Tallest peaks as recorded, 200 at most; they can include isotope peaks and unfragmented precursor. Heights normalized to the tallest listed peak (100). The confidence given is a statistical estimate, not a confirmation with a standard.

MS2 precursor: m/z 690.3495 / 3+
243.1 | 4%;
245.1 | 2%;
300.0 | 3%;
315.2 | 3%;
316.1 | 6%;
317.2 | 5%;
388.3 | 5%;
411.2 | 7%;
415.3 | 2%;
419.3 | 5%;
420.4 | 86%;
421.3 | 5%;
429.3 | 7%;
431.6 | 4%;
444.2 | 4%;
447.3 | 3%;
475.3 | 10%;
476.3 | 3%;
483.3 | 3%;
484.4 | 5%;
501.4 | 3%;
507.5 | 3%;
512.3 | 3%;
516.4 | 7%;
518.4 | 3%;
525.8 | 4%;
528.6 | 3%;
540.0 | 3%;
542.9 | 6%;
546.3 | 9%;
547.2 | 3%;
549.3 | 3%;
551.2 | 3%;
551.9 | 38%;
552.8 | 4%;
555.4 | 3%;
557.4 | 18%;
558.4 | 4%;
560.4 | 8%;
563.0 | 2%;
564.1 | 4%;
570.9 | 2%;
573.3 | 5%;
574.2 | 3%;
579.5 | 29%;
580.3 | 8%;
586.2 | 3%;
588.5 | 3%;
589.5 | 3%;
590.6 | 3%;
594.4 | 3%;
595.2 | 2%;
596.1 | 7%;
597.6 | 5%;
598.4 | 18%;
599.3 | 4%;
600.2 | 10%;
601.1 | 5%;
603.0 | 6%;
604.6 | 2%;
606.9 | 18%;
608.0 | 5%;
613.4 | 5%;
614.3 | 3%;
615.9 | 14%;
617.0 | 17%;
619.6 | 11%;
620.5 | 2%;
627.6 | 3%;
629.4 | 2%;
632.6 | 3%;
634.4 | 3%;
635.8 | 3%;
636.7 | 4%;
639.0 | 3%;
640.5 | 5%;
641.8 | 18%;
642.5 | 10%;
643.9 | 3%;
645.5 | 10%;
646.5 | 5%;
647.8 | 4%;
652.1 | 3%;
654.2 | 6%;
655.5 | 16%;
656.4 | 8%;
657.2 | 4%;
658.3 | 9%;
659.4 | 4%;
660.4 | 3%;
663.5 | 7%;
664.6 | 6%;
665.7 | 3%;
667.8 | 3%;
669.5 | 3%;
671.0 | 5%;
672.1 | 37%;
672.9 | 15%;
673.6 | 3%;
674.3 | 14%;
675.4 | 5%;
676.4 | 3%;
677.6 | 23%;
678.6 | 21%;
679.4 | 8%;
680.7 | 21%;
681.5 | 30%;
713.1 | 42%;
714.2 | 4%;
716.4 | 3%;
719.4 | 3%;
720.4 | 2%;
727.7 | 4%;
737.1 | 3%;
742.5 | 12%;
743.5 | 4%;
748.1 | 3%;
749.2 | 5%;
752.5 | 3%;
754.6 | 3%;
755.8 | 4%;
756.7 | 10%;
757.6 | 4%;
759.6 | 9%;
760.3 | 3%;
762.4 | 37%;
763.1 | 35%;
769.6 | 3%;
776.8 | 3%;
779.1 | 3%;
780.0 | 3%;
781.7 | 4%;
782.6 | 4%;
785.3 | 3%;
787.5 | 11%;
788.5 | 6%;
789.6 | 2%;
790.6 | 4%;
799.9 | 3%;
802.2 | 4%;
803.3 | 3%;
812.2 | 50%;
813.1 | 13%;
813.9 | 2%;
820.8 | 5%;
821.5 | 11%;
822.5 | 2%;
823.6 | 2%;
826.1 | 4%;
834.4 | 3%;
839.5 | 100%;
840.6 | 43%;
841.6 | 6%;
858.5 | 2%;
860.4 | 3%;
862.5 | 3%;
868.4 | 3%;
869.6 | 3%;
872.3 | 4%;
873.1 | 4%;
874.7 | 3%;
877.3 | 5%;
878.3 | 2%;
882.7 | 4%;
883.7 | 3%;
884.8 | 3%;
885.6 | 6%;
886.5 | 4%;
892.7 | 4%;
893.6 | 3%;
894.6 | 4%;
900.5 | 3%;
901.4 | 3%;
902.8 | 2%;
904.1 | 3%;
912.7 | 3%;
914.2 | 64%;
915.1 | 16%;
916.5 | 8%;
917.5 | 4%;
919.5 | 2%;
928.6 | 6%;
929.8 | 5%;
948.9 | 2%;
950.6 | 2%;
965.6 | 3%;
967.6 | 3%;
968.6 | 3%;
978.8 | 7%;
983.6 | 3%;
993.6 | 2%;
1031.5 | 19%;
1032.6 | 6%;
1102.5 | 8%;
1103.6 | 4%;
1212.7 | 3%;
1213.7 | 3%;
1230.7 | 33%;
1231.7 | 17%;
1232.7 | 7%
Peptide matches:
1. MLALQTEEDAQPSGPLAAAR 99%
Molecular formula: C87H145N25O31S; Calculated mass: 2068.0259 Da; Mass error: +0.4 ppm; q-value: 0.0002; Species: Chlamydomonas reinhardtii; Neutral mass: 2068.027 Da; Order not shown by the fragments: M1-L2, A3-L4, A17-R20
Fragment annotation: 839.5 = y9 | 420.4 = y9^2+ | 840.6 = y9 iso1 | 551.9 = b10^2+ | 1230.7 = b11 | 1031.5 = b9 | 557.4 = b5 | 598.4 = y6 | 606.9 = b11-H2O^2+ | 641.8 = y13^2+ | 1231.7 = b11 iso1 | 655.5 = y7 | 615.9 = b11^2+ | 742.5 = y8 | 787.5 = b7 | 475.3 = y10-H2O^2+ | 658.3 = b6 | 656.4 = y7 iso1 | 1102.5 = b10 | 916.5 = b8 | 429.3 = b4 | 1032.6 = b9 iso1 | 788.5 = b7 iso1 | 388.3 = y4 | 659.4 = b6 iso1 | 743.5 = y8 iso1 | 599.3 = y6 iso1 | 558.4 = b5 iso1 | 917.5 = b8 iso1 | 1103.6 = b10 iso1 | 967.6 = y10 | 501.4 = y5 | 245.1 = b2

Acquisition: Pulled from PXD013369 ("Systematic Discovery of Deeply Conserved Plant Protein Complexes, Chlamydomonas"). Source species: Chlamydomonas reinhardtii. Sample conditions: run type: fraction series; strain: UTEX 2337 (cell wall-less); material: whole cells; extract: nuclear extract (CelLytic PN kit); method: size exclusion fractionation (BioSep-SEC-s4000), Orbitrap Fusion; fraction: 27. Peptides were generated by digestion with trypsin. Fragment m/z values are accurate only to about 0.5.